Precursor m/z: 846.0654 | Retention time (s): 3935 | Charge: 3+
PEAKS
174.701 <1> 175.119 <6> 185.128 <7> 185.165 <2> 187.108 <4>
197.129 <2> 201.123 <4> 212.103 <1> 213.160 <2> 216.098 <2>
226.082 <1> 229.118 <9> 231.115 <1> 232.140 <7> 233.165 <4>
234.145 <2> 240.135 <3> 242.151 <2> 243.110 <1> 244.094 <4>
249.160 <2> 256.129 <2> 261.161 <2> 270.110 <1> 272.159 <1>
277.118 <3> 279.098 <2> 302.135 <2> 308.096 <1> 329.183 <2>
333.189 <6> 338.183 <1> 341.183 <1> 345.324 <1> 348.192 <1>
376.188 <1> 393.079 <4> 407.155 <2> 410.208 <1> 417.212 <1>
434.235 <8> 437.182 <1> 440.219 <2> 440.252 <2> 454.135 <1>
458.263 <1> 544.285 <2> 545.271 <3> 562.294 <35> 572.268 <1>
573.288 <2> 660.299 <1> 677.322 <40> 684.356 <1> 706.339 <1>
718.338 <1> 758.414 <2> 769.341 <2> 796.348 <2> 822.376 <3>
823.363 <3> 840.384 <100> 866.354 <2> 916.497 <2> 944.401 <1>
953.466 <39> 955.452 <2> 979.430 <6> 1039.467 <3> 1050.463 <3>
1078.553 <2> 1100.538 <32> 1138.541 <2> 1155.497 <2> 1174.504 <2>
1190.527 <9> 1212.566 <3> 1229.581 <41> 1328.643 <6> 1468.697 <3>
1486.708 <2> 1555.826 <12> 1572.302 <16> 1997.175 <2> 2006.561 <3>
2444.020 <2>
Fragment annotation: 175.119 y1+; 232.140 y2+; 333.189 y3+; 434.235 y4+; 562.294 y5+; 677.322 y6+; 840.384 y7+; 953.466 y8+; 1100.538 y9+; 1229.581 y10+; 1328.643 y11+; 1486.708 y13+; 185.128 b2+; 272.159 b3+; 458.263 b5+; 573.288 b6+; 979.430 b9+; 1050.463 b10+; 417.212 y4-NH3+; 544.285 y5-H2O+; 545.271 y5-NH3+; 660.299 y6-NH3+; 822.376 y7-H2O+; 823.363 y7-NH3+; 1212.566 y10-NH3+; 706.339 y12-H2O++; 1468.697 y13-H2O+; 341.183 b4-H2O+; 440.252 b5-H2O+; 718.338 b7-H2O+; 1190.527 b12-H2O+; 187.108 SV internal; 201.123 TV internal; 216.098 EN-CO internal; 226.082 EN-H2O internal; 229.118 VE internal; 233.165 FL-CO internal; 243.110 NAG internal; 244.094 EN internal; 261.161 FL internal; 277.118 EF internal; 279.098 DY internal; 302.135 SVD internal; 329.183 AGTV internal; 376.188 VEF internal; 407.155 YEN internal
Peptide: LASSVDYENAGTVEFLYDQTTGR 99%
Modified residues: none; Elemental formula: C110H166N28O41; Theoretical neutral mass: 2535.1765 Da; Precursor error: -0.8 ppm; Residues whose order the peaks leave open: L1-A2, S4-V5, Y7-N9, G11-T12
Looks chimeric with: VIISAPSADAPMFVVGVNENSYEK, charge 3, m/z 846.43; its peaks: 213.160 b2+; 769.341 y6+; 1039.467 y9+; 1138.541 y10+; 1555.826 b16+

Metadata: The biological source of the sample is Schistosoma mansoni. Recorded for this sample: material: esophageal fragment; time: adult, 45 days after mouse infection. The enzyme used for digestion was trypsin.